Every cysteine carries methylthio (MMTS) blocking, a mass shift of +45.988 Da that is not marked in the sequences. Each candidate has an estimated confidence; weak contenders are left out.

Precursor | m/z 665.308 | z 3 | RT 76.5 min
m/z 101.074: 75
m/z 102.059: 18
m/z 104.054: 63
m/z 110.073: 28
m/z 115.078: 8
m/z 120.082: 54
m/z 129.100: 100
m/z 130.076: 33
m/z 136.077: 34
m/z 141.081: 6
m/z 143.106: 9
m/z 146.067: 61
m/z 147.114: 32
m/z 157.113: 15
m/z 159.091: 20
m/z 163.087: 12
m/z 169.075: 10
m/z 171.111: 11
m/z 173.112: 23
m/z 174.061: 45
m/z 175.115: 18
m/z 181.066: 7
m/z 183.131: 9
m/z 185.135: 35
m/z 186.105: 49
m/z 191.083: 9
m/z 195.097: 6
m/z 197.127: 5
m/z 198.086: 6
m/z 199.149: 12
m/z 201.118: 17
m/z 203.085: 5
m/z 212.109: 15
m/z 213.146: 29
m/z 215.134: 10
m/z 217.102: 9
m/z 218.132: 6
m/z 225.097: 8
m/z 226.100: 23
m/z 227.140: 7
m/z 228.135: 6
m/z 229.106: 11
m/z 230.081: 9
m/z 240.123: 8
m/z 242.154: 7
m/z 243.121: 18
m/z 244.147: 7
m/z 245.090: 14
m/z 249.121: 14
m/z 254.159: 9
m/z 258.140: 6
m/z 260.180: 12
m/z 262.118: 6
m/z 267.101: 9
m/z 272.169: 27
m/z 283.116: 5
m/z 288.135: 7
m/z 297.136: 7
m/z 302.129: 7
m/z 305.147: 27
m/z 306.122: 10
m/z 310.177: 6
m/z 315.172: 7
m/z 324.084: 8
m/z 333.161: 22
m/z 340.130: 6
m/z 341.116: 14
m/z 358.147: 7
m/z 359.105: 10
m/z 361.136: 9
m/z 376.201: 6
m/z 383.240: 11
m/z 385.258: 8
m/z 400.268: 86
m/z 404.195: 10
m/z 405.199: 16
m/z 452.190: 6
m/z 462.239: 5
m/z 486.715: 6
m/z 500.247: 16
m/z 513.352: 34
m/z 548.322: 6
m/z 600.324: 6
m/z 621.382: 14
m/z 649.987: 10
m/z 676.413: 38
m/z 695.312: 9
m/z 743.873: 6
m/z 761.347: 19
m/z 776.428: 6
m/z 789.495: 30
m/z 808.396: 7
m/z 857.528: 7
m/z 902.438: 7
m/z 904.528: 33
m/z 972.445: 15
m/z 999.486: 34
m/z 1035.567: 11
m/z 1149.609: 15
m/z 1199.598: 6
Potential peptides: {"[Acetyl]-MQNDEGQNMDLYIPRK": "99%"}
Modifications: acetylation on the N-terminus
Formula: C83H132N24O29S2
Theoretical neutral mass: 1992.9033 Da
Bond coverage: 9 of 15
Neutral mass: 1992.902 Da
Stretches of unproven order: Q2-Q7, P14-R15
Fragment annotation: {"104.054": "immonium M", "136.077": "immonium Y", "147.114": "y1", "174.061": "b1", "383.240": "y3-17", "400.268": "y3", "513.352": "y4", "676.413": "y5", "789.495": "y6", "904.528": "y7", "1035.567": "y8", "1149.609": "y9"}

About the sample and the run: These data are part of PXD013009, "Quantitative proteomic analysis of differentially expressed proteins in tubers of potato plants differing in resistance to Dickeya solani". Sampled organism(s): Solanum tuberosum. Proteolysis: trypsin. Run on Q Exactive.